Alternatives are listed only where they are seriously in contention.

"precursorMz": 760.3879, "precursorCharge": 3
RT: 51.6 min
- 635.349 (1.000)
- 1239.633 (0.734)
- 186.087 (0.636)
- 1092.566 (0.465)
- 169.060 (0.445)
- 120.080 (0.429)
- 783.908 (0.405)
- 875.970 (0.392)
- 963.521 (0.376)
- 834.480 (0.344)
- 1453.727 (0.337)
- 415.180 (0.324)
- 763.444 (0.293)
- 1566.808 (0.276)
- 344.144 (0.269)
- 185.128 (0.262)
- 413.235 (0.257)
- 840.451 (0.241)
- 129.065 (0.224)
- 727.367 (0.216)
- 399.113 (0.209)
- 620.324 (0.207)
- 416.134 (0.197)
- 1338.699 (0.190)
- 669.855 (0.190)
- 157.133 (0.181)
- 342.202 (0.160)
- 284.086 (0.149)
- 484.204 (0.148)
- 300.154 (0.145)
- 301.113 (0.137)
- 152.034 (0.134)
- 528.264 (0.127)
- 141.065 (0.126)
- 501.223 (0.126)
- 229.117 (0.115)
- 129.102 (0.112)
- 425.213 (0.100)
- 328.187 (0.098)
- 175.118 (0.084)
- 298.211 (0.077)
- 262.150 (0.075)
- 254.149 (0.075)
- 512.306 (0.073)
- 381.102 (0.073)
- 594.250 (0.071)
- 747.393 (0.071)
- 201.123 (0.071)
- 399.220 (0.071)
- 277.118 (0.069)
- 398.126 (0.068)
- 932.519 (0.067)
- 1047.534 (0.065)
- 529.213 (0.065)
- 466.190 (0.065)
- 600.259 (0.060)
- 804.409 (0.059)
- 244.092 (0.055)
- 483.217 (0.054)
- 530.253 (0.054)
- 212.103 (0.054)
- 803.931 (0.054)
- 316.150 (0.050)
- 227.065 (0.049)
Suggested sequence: GQDDIAILDVFEEAKPIYSR - 99%
Molecular formula: C102H159N25O34; Mass error: -2.7 ppm; Intensity explained: 83%; Backbone bonds with an ion: 17 of 19; Precursor neutral mass: 2278.142 Da; Residues whose order the peaks leave open: G1-Q2, P16-I17
Fragment assignments: 175.12 [y1], 262.15 [y2], 425.21 [y3], 635.35 [y5], 763.44 [y6], 834.48 [y7], 963.52 [y8], 1092.57 [y9], 1239.63 [y10], 620.32 [y10++], 1338.70 [y11], 669.86 [y11++], 1453.73 [y12], 727.37 [y12++], 1566.81 [y13], 783.91 [y13++], 840.45 [y14++], 875.97 [y15++], 932.52 [y16++], 1047.53 [y18++], 186.09 [b2], 301.11 [b3], 600.26 [b6], 169.06 [b2-NH3], 284.09 [b3-NH3], 398.13 [b4-H2O], 399.11 [b4-NH3], 157.13 [IA-CO internal], 185.13 [IA internal], 201.12 [DI-CO internal], 229.12 [DI internal], 244.09 [QD internal], 277.12 [FE internal], 298.21 [IAI internal], 300.15 [DIA internal], 328.19 [LDV internal], 342.20 [ILD internal], 344.14 [DDI internal], 413.24 [DIAI internal], 415.18 [DDIA internal], 120.08 [imm(F)]

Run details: Proteins were cut into peptides with trypsin. Recorded with HCD fragmentation (instrument: Orbitrap Exploris 480).